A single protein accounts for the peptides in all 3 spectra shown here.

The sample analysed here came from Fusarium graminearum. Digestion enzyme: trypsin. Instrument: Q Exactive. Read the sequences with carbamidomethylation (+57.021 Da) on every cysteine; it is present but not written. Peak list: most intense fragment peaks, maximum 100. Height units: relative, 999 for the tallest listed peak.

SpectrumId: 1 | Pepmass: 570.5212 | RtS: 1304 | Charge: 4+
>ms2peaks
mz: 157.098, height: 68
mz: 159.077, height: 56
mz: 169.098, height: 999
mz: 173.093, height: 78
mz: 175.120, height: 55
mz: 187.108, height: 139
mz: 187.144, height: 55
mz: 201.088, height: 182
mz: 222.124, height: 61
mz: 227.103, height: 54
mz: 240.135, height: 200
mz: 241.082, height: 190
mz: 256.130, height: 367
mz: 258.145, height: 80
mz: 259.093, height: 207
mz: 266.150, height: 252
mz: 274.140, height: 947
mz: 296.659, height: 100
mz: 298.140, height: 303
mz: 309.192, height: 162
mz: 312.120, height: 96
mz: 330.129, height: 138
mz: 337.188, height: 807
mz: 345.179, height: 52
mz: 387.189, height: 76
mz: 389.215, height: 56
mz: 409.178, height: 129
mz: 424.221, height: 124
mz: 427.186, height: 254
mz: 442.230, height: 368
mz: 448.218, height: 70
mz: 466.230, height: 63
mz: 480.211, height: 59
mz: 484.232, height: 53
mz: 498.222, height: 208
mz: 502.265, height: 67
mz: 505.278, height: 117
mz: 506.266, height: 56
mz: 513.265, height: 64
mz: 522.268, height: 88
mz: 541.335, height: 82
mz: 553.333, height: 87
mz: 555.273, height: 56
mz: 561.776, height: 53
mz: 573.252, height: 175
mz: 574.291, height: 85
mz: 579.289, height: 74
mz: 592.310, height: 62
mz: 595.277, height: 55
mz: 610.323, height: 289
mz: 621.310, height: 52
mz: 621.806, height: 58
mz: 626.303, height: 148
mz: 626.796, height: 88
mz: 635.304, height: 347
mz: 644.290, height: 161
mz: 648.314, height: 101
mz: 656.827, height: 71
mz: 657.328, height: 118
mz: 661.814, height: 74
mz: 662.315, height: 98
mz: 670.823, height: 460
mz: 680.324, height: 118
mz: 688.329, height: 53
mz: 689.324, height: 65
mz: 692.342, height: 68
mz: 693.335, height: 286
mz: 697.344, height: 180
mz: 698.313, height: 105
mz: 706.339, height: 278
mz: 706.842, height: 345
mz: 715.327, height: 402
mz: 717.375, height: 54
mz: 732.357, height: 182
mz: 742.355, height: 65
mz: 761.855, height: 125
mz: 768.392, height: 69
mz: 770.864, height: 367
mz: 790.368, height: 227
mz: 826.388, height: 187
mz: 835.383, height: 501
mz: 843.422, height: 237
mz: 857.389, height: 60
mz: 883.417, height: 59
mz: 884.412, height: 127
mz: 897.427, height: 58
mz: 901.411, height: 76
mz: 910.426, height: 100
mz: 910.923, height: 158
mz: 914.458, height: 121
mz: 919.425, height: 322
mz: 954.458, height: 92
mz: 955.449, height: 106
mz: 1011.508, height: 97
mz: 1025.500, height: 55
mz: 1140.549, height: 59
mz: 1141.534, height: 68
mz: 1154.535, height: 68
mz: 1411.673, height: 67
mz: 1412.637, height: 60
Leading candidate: KEEGEAAKPAEEAAEEPAPAPAS
Assignment confidence: almost certain, 99%
Peak labels: 159.077 [y_2-18] | 169.098 [internal PA] | 173.093 [internal EA-28] | 201.088 [internal EA] | 227.103 [internal EP] | 240.135 [b_2-18] | 241.082 [internal EE-18] | 256.130 [y_3-18] | 258.145 [b_2] | 259.093 [internal EE] | 266.150 [internal PAP] | 274.140 [y_3] | 298.140 [internal PAE] | 312.120 [internal AEE-18] | 330.129 [internal AEE] | 337.188 [internal PAPA] | 345.179 [y_4] | 387.189 [b_3] | 424.221 [y_5-18] | 427.186 [b_4-17] | 442.230 [y_5] | 498.222 [internal PAEEA] | 505.278 [internal PAPAPA] | 506.266 [b_10^2] | 513.265 [y_6] | 561.776 [b_11-18^2] | 573.252 [b_5] | 592.310 [y_7-18] | 610.323 [y_7] | 626.303 [b_12-18^2] | 626.796 [b_12-17^2] | 635.304 [b_12^2] | 644.290 [b_6] | 661.814 [b_13-18^2] | 662.315 [b_13-17^2] | 670.823 [b_13^2] | 697.344 [b_14-18^2] | 706.339 [b_14^2] | 706.842 [b_14^2 M+1] | 715.327 [b_7] | 761.855 [b_15-18^2] | 770.864 [b_15^2] | 826.388 [b_8-17] | 835.383 [b_16^2] | 843.422 [b_8] | 910.426 [b_18-18^2] | 910.923 [b_18-17^2] | 919.425 [b_18^2] | 1011.508 [b_10] | 1140.549 [b_11] | 1411.673 [b_14]

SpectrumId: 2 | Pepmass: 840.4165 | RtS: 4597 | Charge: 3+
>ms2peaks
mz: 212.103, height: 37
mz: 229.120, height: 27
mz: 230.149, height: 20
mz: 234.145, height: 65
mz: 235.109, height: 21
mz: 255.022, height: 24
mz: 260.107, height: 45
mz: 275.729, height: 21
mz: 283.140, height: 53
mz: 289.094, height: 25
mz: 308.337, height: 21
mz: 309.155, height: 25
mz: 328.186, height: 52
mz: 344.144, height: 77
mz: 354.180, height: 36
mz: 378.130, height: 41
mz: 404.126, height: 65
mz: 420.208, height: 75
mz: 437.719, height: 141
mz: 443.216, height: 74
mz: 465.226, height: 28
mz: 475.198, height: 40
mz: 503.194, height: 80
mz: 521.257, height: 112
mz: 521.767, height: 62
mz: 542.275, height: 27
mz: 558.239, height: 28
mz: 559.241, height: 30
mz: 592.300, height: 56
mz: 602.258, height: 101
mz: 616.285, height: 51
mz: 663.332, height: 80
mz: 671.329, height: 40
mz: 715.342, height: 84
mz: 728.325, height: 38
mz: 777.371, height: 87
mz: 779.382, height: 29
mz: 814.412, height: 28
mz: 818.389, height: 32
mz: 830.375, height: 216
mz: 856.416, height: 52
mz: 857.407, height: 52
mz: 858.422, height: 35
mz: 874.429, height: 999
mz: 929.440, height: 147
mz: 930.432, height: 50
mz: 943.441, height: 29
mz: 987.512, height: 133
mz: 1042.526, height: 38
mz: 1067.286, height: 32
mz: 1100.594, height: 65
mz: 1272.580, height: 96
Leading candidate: VCQDVLDVLDDFLIPNAATGESK
Assignment confidence: almost certain, 99%
Peak labels: 212.103 [internal PN] | 229.120 [internal LD] | 234.145 [y_2] | 260.107 [b_2] | 283.140 [internal PNA] | 328.186 [internal DVL] | 344.144 [internal LDD] | 354.180 [internal PNAA] | 378.130 [internal DDF] | 404.126 [internal CQD] | 420.208 [y_4] | 437.719 [y_9^2] | 443.216 [internal DVLD] | 475.198 [a_4] | 503.194 [b_4] | 521.257 [y_5] | 592.300 [y_6] | 602.258 [b_5] | 663.332 [y_7] | 715.342 [b_6] | 777.371 [y_8] | 830.375 [b_7] | 856.416 [y_9-18] | 857.407 [y_9-17] | 874.429 [y_9] | 929.440 [b_8] | 987.512 [y_10] | 1042.526 [b_9] | 1100.594 [y_11] | 1272.580 [b_11]

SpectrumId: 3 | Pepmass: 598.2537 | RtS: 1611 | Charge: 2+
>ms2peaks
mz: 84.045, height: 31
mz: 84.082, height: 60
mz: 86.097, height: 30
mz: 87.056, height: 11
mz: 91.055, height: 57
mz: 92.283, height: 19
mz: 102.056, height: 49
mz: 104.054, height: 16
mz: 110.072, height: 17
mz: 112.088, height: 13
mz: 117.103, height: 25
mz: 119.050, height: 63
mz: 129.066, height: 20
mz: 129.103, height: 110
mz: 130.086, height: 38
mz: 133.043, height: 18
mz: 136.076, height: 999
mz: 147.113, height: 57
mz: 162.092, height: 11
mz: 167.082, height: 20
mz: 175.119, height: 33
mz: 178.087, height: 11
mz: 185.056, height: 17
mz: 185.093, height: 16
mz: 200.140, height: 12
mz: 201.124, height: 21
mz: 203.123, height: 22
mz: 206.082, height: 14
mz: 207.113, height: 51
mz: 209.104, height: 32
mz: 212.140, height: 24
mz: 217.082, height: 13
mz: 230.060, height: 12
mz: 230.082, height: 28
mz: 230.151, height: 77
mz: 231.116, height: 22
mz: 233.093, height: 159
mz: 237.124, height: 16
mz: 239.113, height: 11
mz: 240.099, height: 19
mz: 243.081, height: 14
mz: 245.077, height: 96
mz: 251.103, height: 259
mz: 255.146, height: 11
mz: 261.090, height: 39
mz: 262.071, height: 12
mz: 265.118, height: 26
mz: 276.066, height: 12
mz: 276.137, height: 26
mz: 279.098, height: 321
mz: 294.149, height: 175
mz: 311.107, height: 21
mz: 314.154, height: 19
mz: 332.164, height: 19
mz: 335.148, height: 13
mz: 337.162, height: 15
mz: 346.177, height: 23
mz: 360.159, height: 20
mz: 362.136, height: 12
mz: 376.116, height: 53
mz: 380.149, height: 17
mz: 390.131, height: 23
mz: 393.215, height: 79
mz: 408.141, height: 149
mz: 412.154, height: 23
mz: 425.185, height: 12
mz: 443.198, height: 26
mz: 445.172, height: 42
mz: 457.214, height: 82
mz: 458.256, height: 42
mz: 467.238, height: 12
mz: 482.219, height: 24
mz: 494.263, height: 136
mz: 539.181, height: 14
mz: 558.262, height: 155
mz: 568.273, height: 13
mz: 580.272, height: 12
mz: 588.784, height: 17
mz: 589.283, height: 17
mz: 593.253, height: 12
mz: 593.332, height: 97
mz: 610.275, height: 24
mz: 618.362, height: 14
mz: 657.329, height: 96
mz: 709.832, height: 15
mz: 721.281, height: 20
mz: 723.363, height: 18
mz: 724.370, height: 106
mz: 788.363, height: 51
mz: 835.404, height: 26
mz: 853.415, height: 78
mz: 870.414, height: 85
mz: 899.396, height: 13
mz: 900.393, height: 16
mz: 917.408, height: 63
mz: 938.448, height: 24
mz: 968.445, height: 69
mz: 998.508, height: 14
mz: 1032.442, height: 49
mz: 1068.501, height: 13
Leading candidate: YDEMVTYM[+15.9949]K
Assignment confidence: almost certain, 99%
Peak labels: 84.045 [immonium E-18] | 84.082 [immonium K-17] | 102.056 [immonium E] | 104.054 [immonium M] | 129.103 [y_1-18] | 130.086 [y_1-17] | 136.076 [immonium Y] | 147.113 [y_1] | 201.124 [internal VT] | 203.123 [internal MV-28] | 217.082 [internal DE-28] | 230.151 [y_2-64] | 231.116 [internal MV] | 237.124 [internal TY-28] | 245.077 [internal DE] | 251.103 [a_2] | 261.090 [b_2-18] | 265.118 [internal TY] | 276.137 [y_2-18] | 279.098 [b_2] | 294.149 [y_2] | 311.107 [internal YM[+15.9949]] | 314.154 [internal MVT-18] | 332.164 [internal MVT] | 360.159 [internal EMV] | 376.116 [internal DEM] | 380.149 [a_3] | 390.131 [b_3-18] | 393.215 [y_3-64] | 408.141 [b_3] | 412.154 [internal TYM[+15.9949]] | 457.214 [y_3] | 494.263 [y_4-64] | 539.181 [b_4] | 558.262 [y_4] | 593.332 [y_5-64] | 657.329 [y_5] | 721.281 [b_6-18] | 724.370 [y_6-64] | 788.363 [y_6] | 853.415 [y_7-64] | 899.396 [y_7-18] | 900.393 [y_7-17] | 917.408 [y_7] | 968.445 [y_8-64] | 1032.442 [y_8]

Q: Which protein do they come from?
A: 14-3-3 domain-containing protein (FUG_LOCUS257635, A0A4E9ECY4, Gibberella zeae).

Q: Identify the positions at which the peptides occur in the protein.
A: YDEMVTYMK (39-47), VCQDVLDVLDDFLIPNAATGESK (115-137), KEEGEAAKPAEEAAEEPAPAPAS (269-291).

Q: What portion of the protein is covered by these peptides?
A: 55 of its 291 residues (19%).